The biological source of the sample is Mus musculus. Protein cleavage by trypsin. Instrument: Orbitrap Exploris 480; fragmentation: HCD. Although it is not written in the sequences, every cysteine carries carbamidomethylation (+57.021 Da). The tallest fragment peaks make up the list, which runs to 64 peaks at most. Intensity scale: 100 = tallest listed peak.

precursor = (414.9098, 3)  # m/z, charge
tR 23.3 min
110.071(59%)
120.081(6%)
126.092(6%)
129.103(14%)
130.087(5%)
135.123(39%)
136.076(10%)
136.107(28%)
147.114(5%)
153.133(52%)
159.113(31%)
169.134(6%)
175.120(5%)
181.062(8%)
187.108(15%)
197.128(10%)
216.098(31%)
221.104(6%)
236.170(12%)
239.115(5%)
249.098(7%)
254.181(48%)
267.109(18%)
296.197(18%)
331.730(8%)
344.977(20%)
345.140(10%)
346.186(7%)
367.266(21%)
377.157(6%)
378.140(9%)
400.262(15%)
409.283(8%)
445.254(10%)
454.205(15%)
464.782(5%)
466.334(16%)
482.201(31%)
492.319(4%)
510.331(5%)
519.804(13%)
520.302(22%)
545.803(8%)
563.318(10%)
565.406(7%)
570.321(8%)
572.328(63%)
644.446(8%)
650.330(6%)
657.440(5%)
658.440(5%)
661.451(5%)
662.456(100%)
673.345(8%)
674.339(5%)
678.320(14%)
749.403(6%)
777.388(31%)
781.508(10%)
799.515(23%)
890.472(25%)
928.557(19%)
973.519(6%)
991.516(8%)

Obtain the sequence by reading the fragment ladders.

A neutral mass of 1241.708 Da follows from the precursor at m/z 414.9098 with charge 3+.

y series from the C-terminal end, starting value H2O + H+ (19.018):
y1 153.133: +134.115 = K(+6.02)
y2 254.181: +101.048 = T
y3 367.266: +113.085 = L/I
y4 466.334: +99.068 = V
y5 565.406: +99.072 = V
y6 662.456: +97.050 = P
y7 799.515: +137.059 = H
y8 928.557: +129.042 = E
Beyond the last y ion, up to the whole peptide (MH+): 314.16 = a gap that may be K + W, or Q + W (this step gives no order)

Start at 1.007 (a proton) and follow the b series from the N-terminus:
b2 187.108: +186.101 = a gap that may be S + V (this step gives no order)
b 678.320: +491.212 = a gap that this step does not resolve
b 777.388: +99.068 = V

The complement of y 928.557 lies 128.06 from b 187.108: Q

These steps get as far as <186.101>QEHPVVLTK[Label:13C(6)], leaving the gaps open. L stands for leucine or isoleucine, which have the same mass.

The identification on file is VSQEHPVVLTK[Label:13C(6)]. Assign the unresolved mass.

186.101 = VS (calculated 186.100)
The peptide's calculated mass is 1241.708 Da.

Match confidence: 99%
Peaks accounted for: 153.133 (y1) | 254.181 (y2) | 367.266 (y3) | 466.334 (y4) | 565.406 (y5) | 662.456 (y6) | 331.730 (y6++) | 799.515 (y7) | 400.262 (y7++) | 928.557 (y8) | 464.782 (y8++) | 572.328 (y10++) | 187.108 (b2) | 678.320 (b6) | 777.388 (b7) | 545.803 (b10++) | 135.123 (y1-H2O) | 136.107 (y1-NH3) | 236.170 (y2-H2O) | 644.446 (y6-H2O) | 781.508 (y7-H2O) | 519.804 (y9-H2O++) | 520.302 (y9-NH3++) | 563.318 (y10-H2O++) | 159.113 (a2) | 650.330 (a6) | 169.134 (PV-CO internal) | 197.128 (PV internal) | 216.098 (SQ internal) | 239.115 (EH-CO internal) | 249.098 (EH-H2O internal) | 267.109 (EH internal) | 296.197 (PVV internal) | 345.140 (SQE internal) | 409.283 (PVVL internal) | 482.201 (SQEH internal) | 510.331 (PVVLT internal) | 110.071 (imm. H)